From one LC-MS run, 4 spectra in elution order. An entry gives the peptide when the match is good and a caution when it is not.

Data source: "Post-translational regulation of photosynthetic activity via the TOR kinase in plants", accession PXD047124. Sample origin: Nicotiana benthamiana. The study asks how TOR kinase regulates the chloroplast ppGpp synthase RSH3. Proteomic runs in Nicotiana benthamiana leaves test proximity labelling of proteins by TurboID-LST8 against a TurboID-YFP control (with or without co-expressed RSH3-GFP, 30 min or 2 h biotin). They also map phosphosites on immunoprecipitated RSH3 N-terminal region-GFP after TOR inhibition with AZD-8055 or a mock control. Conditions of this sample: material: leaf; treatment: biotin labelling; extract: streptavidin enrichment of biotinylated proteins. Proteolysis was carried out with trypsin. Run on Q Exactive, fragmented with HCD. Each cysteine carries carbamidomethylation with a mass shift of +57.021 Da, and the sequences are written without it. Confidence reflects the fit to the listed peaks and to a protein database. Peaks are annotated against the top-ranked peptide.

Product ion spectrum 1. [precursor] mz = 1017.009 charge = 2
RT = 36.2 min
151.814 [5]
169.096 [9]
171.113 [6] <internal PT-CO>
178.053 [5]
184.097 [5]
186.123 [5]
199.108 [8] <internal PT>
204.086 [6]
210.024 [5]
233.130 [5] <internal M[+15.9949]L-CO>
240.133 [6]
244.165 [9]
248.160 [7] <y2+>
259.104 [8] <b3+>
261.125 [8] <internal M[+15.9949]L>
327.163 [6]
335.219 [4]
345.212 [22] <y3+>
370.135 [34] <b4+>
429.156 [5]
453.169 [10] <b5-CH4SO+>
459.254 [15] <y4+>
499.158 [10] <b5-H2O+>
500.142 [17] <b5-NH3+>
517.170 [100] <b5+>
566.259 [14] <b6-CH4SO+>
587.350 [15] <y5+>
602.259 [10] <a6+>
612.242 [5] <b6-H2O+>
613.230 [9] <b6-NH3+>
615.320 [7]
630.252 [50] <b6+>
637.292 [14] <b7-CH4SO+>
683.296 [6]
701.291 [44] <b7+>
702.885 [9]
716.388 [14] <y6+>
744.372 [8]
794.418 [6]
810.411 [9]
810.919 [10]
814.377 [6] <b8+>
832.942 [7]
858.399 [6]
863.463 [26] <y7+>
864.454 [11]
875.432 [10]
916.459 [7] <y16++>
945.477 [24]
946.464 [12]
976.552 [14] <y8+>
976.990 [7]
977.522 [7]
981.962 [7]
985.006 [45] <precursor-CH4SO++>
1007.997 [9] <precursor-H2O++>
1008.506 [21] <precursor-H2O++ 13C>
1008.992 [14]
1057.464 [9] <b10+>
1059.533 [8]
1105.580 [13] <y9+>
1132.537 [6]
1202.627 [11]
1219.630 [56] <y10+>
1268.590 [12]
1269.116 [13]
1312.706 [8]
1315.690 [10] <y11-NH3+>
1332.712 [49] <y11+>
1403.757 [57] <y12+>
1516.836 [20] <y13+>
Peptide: SNGQ[-17.0265]M[+15.9949]LAINEIFEKNPTK (favoured)
Observed mass: 2032.003 Da

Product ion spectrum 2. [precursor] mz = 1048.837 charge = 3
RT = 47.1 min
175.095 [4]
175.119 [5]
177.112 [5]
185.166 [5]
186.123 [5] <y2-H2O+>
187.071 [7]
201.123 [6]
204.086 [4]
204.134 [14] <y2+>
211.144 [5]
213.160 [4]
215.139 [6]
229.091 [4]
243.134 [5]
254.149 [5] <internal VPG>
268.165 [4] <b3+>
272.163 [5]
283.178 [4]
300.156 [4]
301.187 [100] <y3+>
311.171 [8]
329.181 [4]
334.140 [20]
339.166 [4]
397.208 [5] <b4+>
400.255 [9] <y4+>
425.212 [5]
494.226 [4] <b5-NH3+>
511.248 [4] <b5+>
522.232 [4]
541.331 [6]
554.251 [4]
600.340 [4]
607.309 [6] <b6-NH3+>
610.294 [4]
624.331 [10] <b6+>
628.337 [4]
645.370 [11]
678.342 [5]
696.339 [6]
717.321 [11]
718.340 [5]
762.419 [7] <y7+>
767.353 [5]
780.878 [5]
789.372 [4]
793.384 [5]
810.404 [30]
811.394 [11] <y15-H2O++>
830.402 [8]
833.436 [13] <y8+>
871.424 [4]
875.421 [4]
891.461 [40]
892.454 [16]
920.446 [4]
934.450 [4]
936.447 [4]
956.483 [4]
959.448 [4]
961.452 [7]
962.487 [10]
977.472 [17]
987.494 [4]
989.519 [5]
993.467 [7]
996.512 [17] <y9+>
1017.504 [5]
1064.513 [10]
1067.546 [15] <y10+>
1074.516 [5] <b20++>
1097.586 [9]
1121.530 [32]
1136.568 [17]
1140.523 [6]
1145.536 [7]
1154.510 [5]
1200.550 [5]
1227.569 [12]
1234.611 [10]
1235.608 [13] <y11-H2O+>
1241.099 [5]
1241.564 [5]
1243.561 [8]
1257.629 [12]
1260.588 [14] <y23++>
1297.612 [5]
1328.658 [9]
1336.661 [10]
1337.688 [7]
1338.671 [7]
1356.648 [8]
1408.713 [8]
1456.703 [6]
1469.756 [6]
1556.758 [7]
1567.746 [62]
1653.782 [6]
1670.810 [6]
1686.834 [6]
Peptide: GPIENLFDHVADPVSNNAWAYATNFVPGK as its M+1 isotope (uncertain); else GPIENLFDHVADPVSNN[+0.9840]AWAYATNFVPGK (outside chance); else GPIENLFDHVADPVSN[+0.9840]NAWAYATNFVPGK (outside chance)
Protein: Chlorophyll a-b binding protein, chloroplastic (LOC107794898, A0A1S4A8I3); Observed mass: 3143.489 Da (M+1 peak)

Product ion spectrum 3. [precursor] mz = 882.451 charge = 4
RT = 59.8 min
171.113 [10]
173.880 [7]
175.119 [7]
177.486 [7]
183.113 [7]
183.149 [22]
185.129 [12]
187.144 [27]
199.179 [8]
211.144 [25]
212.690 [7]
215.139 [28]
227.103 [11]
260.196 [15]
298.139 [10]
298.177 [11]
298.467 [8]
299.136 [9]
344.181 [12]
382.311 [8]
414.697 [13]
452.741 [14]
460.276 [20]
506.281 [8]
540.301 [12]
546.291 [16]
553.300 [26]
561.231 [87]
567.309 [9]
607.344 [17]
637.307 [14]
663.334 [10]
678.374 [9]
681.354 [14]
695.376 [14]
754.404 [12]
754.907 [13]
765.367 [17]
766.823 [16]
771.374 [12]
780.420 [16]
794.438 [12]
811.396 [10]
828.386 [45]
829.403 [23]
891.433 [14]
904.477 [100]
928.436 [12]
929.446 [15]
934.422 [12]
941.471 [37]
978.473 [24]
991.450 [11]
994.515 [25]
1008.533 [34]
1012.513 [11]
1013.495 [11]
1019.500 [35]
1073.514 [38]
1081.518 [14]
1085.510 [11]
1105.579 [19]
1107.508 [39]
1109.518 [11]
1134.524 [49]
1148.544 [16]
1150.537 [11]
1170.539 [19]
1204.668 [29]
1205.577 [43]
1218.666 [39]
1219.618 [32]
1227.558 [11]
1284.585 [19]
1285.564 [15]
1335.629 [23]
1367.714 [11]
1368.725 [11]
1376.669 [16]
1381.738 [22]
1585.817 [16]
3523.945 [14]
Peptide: no peptide assigned
Observed mass: 3525.775 Da

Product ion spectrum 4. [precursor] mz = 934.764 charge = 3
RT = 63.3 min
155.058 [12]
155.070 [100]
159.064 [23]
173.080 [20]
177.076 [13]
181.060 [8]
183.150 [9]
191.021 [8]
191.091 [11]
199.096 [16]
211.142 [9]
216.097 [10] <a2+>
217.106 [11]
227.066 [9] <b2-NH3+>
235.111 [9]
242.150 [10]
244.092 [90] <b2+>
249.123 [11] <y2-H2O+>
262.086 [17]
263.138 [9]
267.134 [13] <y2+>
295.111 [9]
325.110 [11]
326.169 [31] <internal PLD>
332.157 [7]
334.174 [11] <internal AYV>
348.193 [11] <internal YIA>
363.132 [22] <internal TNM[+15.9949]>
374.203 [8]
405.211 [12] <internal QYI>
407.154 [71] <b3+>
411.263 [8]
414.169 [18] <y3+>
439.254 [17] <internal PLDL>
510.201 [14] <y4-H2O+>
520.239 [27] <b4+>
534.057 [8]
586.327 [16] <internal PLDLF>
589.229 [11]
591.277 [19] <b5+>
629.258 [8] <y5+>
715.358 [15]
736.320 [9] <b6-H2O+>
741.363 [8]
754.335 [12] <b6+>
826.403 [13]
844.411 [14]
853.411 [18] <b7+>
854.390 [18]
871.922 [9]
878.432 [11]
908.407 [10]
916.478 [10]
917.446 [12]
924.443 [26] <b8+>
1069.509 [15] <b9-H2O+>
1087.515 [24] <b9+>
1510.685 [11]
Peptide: DQYIAYVAYPLDLFEEGSVTNM[+15.9949]FT (probable)
Mods: oxidation on M22; Theoretical neutral mass: 2801.2782 Da; Observed mass: 2801.270 Da; Residues whose order the peaks leave open: D1-Q2, P10-V19, T20-N21, F23-T24